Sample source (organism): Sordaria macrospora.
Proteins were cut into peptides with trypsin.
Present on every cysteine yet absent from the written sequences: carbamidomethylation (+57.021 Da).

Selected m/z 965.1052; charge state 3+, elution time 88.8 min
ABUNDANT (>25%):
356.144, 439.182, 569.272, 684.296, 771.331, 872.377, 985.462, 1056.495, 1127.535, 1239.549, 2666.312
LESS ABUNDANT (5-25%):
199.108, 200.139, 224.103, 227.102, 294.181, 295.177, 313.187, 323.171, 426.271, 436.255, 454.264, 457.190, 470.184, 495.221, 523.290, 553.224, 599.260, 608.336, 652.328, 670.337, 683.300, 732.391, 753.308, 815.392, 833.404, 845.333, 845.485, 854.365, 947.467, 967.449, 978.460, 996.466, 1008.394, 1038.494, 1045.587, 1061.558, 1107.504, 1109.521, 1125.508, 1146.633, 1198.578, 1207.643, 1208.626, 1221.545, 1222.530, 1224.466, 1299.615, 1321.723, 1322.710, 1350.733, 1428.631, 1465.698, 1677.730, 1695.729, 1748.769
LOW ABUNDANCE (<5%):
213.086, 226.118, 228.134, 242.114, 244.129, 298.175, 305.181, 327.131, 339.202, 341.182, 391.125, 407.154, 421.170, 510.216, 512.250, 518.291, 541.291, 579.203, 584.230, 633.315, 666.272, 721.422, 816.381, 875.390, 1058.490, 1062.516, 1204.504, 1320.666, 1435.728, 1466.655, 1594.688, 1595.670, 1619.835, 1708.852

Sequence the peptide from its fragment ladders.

Precursor m/z 965.1052, charge 3+, neutral mass 2892.294 Da.

We read the y series from the C-terminus, starting from water plus a proton (19.018):
y2 294.181: +275.163 = a gap (could be F + K, in either order)
y ion 512.250: +218.069 = a gap (could be A + M(+15.99), or M + S, in either order)
y ion 569.272: +57.022 = G
y ion 684.296: +115.024 = D
y ion 771.331: +87.035 = S
y ion 872.377: +101.046 = T
y ion 985.462: +113.085 = L/I
y ion 1056.495: +71.033 = A
y ion 1127.535: +71.040 = A
y ion 1198.578: +71.043 = A
y ion 1299.615: +101.037 = T
Step from the last y ion to MH+: 1593.69 = residues not identified by this step

The b series goes from the N-terminus, and its starting value is a proton (1.007):
b ion 242.114: +241.107 = residues not identified by this step
b ion 341.182: +99.068 = V
b ion 454.264: +113.082 = L/I
b ion 541.291: +87.027 = S
b ion 670.337: +129.046 = E
b ion 833.404: +163.067 = Y
b ion 996.466: +163.062 = Y
b ion 1125.508: +129.042 = E
b ion 1239.549: +114.041 = N
b ion 1594.688: +355.139 = residues not identified by this step
b ion 1695.729: +101.041 = T

These singly charged ions give only part of the sequence: <241.107>VLSEYYEN<355.139>TAAALTSDG<218.069><275.163>. Any L could be I.

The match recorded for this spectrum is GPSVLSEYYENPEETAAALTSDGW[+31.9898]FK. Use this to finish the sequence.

241.107: GPS, 241.106 by calculation
355.139: PEE, 355.138 by calculation
218.069: W[+31.9898], 218.069 by calculation
275.163: FK, 275.163 by calculation
Whole peptide: calculated 2892.298 Da, measured 2892.294.

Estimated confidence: good
Fragment assignments:
int. PE-28	199.108
b3-18	224.103
int. TAA-18	226.118
int. PE	227.102
b3	242.114
int. TAA	244.129
y2	294.181
a4	313.187
b4-18	323.171
int. YY	327.131
b4	341.182
int. PEE	356.144
int. DGW[+31.9898]	391.125
int. YEN	407.154
a5	426.271
b5-18	436.255
b5	454.264
int. PEET	457.190
y3-17	495.221
y3	512.250
b6-18	523.290
b6	541.291
y4	569.272
b7-18	652.328
b7	670.337
y5	684.296
y6	771.331
b8-18	815.392
b8	833.404
y7-18	854.365
y7	872.377
y8-18	967.449
b9-18	978.460
y8	985.462
b9	996.466
y9-18	1038.494
y9	1056.495
b10-18	1107.504
y10-18	1109.521
b10	1125.508
y10	1127.535
y11	1198.578
b11-18	1221.545
b11-17	1222.530
b11	1239.549
y12	1299.615
b14	1594.688
b15-18	1677.730
b15	1695.729
b16-18	1748.769